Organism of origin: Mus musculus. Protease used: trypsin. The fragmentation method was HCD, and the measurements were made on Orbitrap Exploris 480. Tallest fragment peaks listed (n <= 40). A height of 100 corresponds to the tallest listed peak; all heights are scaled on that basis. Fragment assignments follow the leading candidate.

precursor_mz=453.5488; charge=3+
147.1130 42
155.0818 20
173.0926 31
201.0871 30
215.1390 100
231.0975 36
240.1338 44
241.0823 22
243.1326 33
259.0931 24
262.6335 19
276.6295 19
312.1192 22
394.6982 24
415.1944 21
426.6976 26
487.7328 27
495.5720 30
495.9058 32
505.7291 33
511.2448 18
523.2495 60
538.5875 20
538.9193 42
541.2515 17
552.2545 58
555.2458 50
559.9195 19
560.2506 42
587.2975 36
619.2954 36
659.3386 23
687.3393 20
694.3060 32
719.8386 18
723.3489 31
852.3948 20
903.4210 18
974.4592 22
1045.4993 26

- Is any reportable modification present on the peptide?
  Modifications to report: none.

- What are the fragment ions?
  147.1130 → y1+
694.3060 → y6+
415.1944 → b3+
552.2545 → b4+
276.6295 → b4++
505.7291 → b8++
541.2515 → b9++

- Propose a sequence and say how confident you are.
  REEHLSEEAMK (prob. 99%)

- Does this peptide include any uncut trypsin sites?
  1, C-terminal to R1.

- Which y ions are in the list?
  y1 and y6.

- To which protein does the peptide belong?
  Aftiphilin (Aftph, Q80WT5), residues 887 to 897.

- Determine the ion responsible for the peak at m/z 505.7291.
  m/z 505.7291 represents b8++, namely the first 8 residues (REEHLSEE), charge 2+.